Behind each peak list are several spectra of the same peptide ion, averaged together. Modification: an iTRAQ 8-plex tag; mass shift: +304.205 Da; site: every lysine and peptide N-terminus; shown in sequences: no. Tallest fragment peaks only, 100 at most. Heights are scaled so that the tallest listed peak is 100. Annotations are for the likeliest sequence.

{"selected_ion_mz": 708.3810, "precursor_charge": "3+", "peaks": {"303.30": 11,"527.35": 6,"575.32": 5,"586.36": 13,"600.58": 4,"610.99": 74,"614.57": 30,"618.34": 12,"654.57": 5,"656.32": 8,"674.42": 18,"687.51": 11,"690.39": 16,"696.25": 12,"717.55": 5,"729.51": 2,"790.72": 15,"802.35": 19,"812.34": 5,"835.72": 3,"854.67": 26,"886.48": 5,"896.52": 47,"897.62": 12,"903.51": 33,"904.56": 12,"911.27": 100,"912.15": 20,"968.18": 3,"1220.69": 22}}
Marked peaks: [(303.30, "y2+"), (527.35, "y4-NH3+"), (600.58, "b3-H2O+"), (610.99, "b8++"), (614.57, "y10++"), (618.34, "b3+"), (656.32, "y5-NH3+"), (790.72, "b11++"), (802.35, "y6+"), (854.67, "b12++"), (886.48, "y7-NH3+"), (896.52, "b5+"), (897.62, "b5+ M+1"), (903.51, "y7+"), (904.56, "y7+ M+1"), (911.27, "b13++"), (1220.69, "b8+")]
Proposed peptide: ISIYDPQVTEEQIQR
ID confidence: 0.60
Also possible: LSIYDPQVTEEQIQR 0.30

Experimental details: Taxonomy: Arabidopsis thaliana. Dissociation method: CID. Fragments were measured at unit resolution, so match them within 0.5 m/z.